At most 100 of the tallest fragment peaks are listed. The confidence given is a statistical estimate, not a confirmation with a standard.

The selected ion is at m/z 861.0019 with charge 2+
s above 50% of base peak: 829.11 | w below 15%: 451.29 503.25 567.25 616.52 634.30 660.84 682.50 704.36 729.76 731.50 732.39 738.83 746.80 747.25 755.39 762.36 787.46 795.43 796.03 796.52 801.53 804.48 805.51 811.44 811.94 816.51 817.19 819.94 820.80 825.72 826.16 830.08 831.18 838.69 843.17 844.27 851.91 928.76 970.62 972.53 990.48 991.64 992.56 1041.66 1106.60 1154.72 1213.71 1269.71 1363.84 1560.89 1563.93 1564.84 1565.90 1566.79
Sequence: (tmtpro)-M(ox)DIAQLLTAVGLR
Confidence: 90%
Mods: a TMTpro tag on the N-terminus and oxidation on M1; Formula: C69[13C]7H134N18[15N]2O22S; Monoisotopic mass: 1719.9878 Da; Error: +0.9 ppm; Share of listed intensity explained: 2%; Source protein: Putative CONSERVED INTEGRAL MEMBRANE PROTEIN (KY5_5300c, A0A291QFI4); Observed mass: 1719.989 Da; Stretches of unproven order: M1-D2, I3-R13
What each peak is: 1154.72 (y11)

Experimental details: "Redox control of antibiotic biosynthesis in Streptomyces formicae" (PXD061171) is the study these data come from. Species sampled: Streptomyces formicae. Experimental condition: material: whole-cell biomass; medium: SFM agar; time: 5 days growth. Proteolysis was carried out with trypsin. Mass spectrometer Orbitrap Eclipse, fragmentation CID. The fragment scans are low resolution (about ±0.5 m/z).